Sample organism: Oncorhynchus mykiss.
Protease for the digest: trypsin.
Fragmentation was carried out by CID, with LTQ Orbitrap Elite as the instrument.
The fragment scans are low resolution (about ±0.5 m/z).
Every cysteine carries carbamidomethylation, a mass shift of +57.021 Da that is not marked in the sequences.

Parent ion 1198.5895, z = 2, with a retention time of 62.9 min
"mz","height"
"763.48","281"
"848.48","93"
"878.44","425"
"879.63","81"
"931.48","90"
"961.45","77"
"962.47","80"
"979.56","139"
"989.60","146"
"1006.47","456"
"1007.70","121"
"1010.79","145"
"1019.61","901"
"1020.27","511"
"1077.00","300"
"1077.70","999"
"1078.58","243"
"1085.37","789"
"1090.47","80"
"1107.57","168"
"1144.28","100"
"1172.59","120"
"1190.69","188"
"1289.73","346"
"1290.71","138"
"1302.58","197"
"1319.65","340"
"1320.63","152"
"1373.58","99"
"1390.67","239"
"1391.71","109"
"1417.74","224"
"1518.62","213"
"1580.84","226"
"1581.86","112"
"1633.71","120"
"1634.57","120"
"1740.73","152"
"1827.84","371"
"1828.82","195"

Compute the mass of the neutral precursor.
It is 2395.164 Da, since (m/z − 1.00728) × 2 gives that value.

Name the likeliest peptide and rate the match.
INMPLSCYQVLAQDCTIELK
Match confidence: confident, 99%

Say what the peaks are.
{"763.48": "y6", "878.44": "y7", "879.63": "y7 isotope", "961.45": "b8-H2O", "962.47": "b8-NH3", "979.56": "b8", "1006.47": "y8", "1019.61": "y17++", "1077.70": "y9", "1078.58": "y9 isotope", "1085.37": "y18++", "1090.47": "b9-NH3", "1107.57": "b9", "1172.59": "y10-H2O", "1190.69": "y10", "1289.73": "y11", "1290.71": "y11 isotope", "1302.58": "b11-NH3", "1319.65": "b11", "1320.63": "b11 isotope", "1373.58": "b12-NH3", "1390.67": "b12", "1391.71": "b12 isotope", "1417.74": "y12", "1518.62": "b13", "1580.84": "y13", "1581.86": "y13 isotope", "1633.71": "b14", "1634.57": "b14 isotope", "1740.73": "y14", "1827.84": "y15", "1828.82": "y15 isotope"}